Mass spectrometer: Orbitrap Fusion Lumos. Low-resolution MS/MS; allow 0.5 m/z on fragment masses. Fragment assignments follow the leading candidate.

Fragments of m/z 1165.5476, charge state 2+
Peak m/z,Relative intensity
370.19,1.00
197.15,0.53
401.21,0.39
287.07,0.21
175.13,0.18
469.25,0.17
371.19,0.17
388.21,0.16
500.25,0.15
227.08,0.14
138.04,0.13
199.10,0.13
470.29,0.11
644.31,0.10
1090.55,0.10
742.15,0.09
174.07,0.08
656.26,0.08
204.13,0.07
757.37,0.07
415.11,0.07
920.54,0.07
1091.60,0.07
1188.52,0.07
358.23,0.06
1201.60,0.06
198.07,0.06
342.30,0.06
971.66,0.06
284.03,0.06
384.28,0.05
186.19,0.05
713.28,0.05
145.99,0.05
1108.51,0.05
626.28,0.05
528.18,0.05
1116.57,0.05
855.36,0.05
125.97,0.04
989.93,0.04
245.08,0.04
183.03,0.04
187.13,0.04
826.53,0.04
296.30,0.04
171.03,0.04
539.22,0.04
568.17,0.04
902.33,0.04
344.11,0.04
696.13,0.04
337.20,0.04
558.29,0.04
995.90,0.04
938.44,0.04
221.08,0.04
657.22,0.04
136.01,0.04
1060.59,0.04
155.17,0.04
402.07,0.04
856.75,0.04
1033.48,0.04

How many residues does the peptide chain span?
20 residues in total.

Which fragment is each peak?
175.13 (y_1); 401.21 (y_3); 568.17 (y_4); 742.15 (y_6); 855.36 (y_7); 1188.52 (y_10); 174.07 (b_1); 287.07 (b_2); 388.21 (b_3); 713.28 (b_6); 384.28 (y_3-NH3); 644.31 (y_6-H3PO4); 757.37 (y_7-H3PO4); 920.54 (y_8-H3PO4); 1033.48 (y_9-H3PO4); 1090.55 (y_10-H3PO4); 370.19 (b_3-H2O); 469.25 (b_4-H2O); 145.99 (a_1); 136.01 (Y immonium); 371.19 (b_3-H2O iso1); 402.07 (y_3 iso1); 1091.60 (y_10-H3PO4 iso1)

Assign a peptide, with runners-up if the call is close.
(+42.01)-MLTVPEMGLQGLYISSS(+79.97)PER (prob. 0.95)

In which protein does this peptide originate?
Heat shock 70 kDa protein 12B (Hspa12b, Q9CZJ2), residues 1 to 20.